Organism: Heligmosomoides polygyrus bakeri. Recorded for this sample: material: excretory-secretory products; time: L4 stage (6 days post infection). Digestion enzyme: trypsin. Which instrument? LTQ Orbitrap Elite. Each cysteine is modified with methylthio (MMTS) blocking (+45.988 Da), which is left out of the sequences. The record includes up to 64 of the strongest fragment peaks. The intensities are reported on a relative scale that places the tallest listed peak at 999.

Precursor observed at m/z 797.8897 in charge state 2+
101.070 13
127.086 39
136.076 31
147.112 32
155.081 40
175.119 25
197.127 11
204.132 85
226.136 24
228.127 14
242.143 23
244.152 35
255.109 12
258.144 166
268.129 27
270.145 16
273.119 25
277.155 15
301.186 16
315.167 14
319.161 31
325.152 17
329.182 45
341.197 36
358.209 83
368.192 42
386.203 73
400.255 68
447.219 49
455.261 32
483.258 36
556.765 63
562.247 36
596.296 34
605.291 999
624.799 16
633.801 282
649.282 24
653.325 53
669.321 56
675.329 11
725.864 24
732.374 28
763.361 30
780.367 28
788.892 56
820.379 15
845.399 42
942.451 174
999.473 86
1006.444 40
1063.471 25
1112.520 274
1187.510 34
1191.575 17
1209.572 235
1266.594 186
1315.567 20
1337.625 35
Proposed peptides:
- SGLAGPP(+15.99)GPP(+15.99)GLDGADGK: 0.75
- anything else: 0.25
Measured neutral mass: 1593.765 Da
Annotated peaks: 605.291 -> y(13)(2+), 633.801 -> y(14)(2+), 1112.520 -> y(12), 1209.572 -> y(13), 1266.594 -> y(14), 942.451 -> y(10), 258.144 -> b(3), 999.473 -> y(11), 204.132 -> y(2), 358.209 -> a(5), 386.203 -> b(5), 556.765 -> y(12)(2+), 669.321 -> y(15)(2+), 653.325 -> b(8), 447.219 -> y(5), 329.182 -> b(4), 845.399 -> y(9), 368.192 -> b(5)-18, 155.081 -> int. GP, 127.086 -> int. GP-28, 562.247 -> y(6), 483.258 -> b(6), 1337.625 -> y(15), 147.112 -> y(1), 455.261 -> a(6), 319.161 -> y(3), 268.129 -> int. GPP(+15.99), 725.864 -> y(16)(2+), 325.152 -> int. GPP(+15.99)G, 301.186 -> a(4), 624.799 -> y(14)-18(2+), 675.329 -> y(7)